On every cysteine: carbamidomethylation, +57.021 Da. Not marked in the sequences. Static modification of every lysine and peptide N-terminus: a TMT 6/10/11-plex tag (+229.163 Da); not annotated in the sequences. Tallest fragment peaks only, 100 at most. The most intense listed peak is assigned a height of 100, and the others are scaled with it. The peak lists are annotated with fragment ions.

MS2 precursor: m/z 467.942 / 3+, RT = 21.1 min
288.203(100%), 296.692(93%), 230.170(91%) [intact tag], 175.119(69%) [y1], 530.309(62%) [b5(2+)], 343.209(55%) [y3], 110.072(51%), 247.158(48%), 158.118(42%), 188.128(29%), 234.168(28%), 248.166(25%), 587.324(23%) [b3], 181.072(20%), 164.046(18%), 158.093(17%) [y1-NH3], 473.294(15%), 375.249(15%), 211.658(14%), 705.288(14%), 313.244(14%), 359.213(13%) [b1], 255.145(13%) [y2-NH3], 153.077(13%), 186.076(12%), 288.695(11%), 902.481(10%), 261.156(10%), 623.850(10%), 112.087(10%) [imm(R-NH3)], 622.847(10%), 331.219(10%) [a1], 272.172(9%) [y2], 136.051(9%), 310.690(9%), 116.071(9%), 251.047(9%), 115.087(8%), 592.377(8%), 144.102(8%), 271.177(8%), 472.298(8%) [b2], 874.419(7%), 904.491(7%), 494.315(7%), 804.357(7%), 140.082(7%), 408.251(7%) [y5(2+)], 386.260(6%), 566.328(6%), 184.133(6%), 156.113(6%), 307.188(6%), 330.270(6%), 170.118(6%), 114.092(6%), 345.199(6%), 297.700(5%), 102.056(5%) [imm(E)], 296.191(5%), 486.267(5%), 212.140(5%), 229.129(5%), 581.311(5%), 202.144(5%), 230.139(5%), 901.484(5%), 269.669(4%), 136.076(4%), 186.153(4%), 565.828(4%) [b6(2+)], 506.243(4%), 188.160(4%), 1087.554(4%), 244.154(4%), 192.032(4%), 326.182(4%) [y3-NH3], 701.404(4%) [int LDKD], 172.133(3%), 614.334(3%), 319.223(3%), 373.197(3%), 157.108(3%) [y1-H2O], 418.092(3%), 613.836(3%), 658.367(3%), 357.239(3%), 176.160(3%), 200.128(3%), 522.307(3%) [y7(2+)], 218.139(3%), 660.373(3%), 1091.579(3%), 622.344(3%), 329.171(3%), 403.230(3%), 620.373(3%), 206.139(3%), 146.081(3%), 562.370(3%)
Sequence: ELDKDAPR 98%
Modified residues: only the fixed ones
Calculated monoisotopic mass: 1400.8029 Da
Bond coverage: 6 of 7
Protein match: ESF1 homolog (Esf1, Q3V1V3)
Protein positions: 329-336
Taxon: Mus musculus
Precursor neutral mass: 1400.804 Da

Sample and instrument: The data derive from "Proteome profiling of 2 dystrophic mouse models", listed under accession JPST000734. Sample species: Mus musculus. Sample conditions: strain: C57BL/6 background; material: tibialis anterior muscle; health: mixed: healthy and Duchenne muscular dystrophy models; time: 80 weeks of age; multiplexed genotypes: wild type, mdx, mdx52 (3 mice each); fraction: IEF fraction 47. The protease here was trypsin. Instrument: Q Exactive, HCD.